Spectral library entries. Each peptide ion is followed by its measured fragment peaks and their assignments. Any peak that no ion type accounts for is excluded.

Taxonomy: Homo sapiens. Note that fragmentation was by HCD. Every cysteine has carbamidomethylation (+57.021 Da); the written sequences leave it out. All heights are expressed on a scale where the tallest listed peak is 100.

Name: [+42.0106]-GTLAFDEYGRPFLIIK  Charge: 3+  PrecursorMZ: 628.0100
120.08/45 [imm(F)]
129.10/35 [y1-H2O]
130.09/39 [y1-NH3]
136.08/13 [imm(Y)]
147.11/52 [y1]
157.13/12 [int LA-CO]
183.08/31 [b2-H2O]
185.13/19 [int LA]
187.14/17 [y3++]
201.09/46 [b2]
260.20/50 [y2]
263.10/14 [int FD]
286.18/36 [a3]
296.16/100 [b3-H2O]
314.17/90 [b3]
385.21/26 [b4]
618.36/25 [y10++]
675.87/21 [y11++]
676.37/23 [y11++ iso1]
749.41/68 [y12++]
784.93/84 [y13++]
Chance of being right: 99%

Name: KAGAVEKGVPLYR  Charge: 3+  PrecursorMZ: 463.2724
102.05/11 [imm(E)]
120.08/19 [b3-H2O++]
136.07/13 [imm(Y)]
175.12/17 [y1]
200.10/10 [int AGA]
228.13/8 [int GAV]
240.13/16 [b3-NH3]
274.66/28 [y4++]
338.18/10 [y2]
451.26/10 [y3]
531.29/9 [y4-NH3]
548.32/100 [y4]
556.31/11 [b6]
594.84/8 [y11++]
630.36/12 [y12++]
647.38/9 [y5]
684.40/8 [b7]
704.41/40 [y6]
832.50/9 [y7]
961.54/7 [y8]
Chance of being right: 99%

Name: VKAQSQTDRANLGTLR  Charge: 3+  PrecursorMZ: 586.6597
175.12/17 [y1]
200.10/5 [int AQ]
228.13/7 [int NL]
228.17/8 [b2]
271.18/3 [y2-NH3]
299.21/4 [b3]
446.27/5 [y4]
450.77/15 [y8++]
553.64/11 [y15+++]
553.97/15 [y15+++ iso1]
558.81/3 [y10++]
622.83/4 [y11++]
666.35/23 [y12++]
721.38/4 [y13-H2O++]
721.87/8 [y13-NH3++]
730.38/22 [y13++]
756.89/5 [y14-H2O++]
757.40/6 [y14-NH3++]
765.90/100 [y14++]
829.95/8 [y15++]
1099.58/3 [y10-NH3]
Chance of being right: 99%

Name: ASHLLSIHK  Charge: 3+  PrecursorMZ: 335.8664
110.07/100 [imm(H)]
129.10/32 [y1-H2O]
130.09/25 [y1-NH3]
147.11/29 [y1]
197.10/10 [int SH-CO]
201.12/36 [int LS]
207.09/9 [int SH-H2O]
223.16/13 [int HL-CO]
225.10/65 [int SH]
251.15/29 [int HL]
266.16/37 [y2-H2O]
278.12/14 [b3-H2O]
283.18/12 [y7+++]
284.17/50 [y2]
296.14/40 [b3]
320.17/14 [int SHL-H2O]
338.18/55 [int SHL]
397.26/10 [y3]
409.22/18 [b4]
424.26/20 [y7++]
451.27/17 [int SHLL]
458.77/8 [y8-H2O++]
467.78/21 [y8++]
484.29/39 [y4]
597.37/23 [y5]
710.45/27 [y6]
Chance of being right: 99%